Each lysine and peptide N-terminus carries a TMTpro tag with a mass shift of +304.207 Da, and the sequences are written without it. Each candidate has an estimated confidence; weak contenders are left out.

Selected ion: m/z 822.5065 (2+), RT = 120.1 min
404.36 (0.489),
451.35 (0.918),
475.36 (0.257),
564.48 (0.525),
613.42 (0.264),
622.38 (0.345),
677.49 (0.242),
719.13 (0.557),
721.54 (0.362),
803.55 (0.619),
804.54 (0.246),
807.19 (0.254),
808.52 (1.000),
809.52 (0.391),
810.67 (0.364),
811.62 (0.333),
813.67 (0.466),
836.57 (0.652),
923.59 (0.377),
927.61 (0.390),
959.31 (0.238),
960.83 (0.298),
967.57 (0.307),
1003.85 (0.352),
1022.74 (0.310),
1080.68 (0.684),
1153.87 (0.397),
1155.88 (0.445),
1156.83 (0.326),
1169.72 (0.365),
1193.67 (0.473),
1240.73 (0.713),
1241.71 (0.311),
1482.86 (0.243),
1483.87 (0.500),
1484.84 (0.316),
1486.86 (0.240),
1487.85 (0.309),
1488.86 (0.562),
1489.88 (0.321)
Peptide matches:
- VAFVDMLLK (secure, 99%)
PTMs: only the fixed ones
Calculated mass: 1642.9977 Da
Error: +0.4 ppm
Cleavages seen: 8 of 8
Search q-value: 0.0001
From protein: Condensin-2 complex subunit G2 (NCAPG2, Q86XI2)
Organism: Homo sapiens
Measured neutral mass: 1642.998 Da
Order not fixed by the main ion series: none
What each peak is:
- y1+, 451.35
- y2+, 564.48
- y3+, 677.49
- y4+, 808.52
- y5+, 923.59
- y6+, 1022.74
- y7+, 1169.72
- y8+, 1240.73
- b1+, 404.36
- b2+, 475.36
- b3+, 622.38
- b4+, 721.54
- b5+, 836.57
- b6+, 967.57
- b7+, 1080.68
- b8+, 1193.67
- precursor-H2O++, 813.67
- y4+ iso1, 809.52
- y8+ iso1, 1241.71

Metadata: Sample from Homo sapiens. Sample details: strain: HEK293T; material: cultured cells; extract: AHA-labelled newly synthesized proteins, streptavidin enrichment. The digesting enzyme was trypsin. Instrument: Orbitrap Fusion Lumos; fragmentation: CID. Expect fragment mass errors of up to 0.5 m/z.